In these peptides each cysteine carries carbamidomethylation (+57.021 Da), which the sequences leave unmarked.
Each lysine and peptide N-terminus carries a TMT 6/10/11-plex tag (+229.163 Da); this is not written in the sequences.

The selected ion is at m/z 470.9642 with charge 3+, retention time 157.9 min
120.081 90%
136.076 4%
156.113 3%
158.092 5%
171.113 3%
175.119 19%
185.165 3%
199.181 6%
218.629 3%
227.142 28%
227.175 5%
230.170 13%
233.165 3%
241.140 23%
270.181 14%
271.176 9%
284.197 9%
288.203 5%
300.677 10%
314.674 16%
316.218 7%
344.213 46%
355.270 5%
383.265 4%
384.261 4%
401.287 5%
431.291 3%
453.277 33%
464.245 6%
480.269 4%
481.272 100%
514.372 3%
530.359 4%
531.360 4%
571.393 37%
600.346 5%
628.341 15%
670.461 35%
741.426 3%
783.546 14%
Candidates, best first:
* NHFLVGLLLR, probability 99%
Mods: only the fixed ones | Monoisotopic mass: 1409.8710 Da | Precursor mass error: -0.2 ppm | Backbone bonds with an ion: 9 of 9 | Source protein: Dedicator of cytokinesis protein 9 (DOCK9, Q9BZ29) | Location: 1111-1120 | Organism: Homo sapiens
Labelled peaks: 120.08 is imm. F, 158.09 is y1-NH3, 171.11 is int. GL, 175.12 is y1, 199.18 is int. LL-CO, 227.18 is int. LL, 230.17 is intact tag, 241.14 is b2 2+, 270.18 is int. LVG, 271.18 is y2-NH3, 284.20 is int. GLL, 288.20 is y2, 314.67 is b3 2+, 316.22 is a1, 344.21 is b1, 383.27 is int. LVGL, 384.26 is y3-NH3, 401.29 is y3, 453.28 is a2, 464.25 is b2-NH3, 481.27 is b2, 514.37 is y4, 571.39 is y5, 600.35 is a3, 628.34 is b3, 670.46 is y6, 741.43 is b4, 783.55 is y7

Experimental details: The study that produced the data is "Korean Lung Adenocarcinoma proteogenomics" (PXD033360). The analysed material came from Homo sapiens. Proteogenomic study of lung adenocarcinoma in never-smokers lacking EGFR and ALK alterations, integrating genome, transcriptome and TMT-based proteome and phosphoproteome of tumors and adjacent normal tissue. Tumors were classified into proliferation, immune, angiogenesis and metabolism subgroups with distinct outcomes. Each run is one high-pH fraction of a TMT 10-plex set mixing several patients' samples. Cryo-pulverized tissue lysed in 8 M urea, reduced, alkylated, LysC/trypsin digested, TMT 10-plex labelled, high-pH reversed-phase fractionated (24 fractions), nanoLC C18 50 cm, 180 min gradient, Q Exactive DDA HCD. Experimental condition: material: lung tissue; clinical group: never-smoker lung adenocarcinoma without EGFR or ALK alteration; extract: tryptic peptides, high-pH reversed-phase fraction, global proteome; fraction: 8. Digested with trypsin. Fragment spectra were generated by HCD and measured on Q Exactive.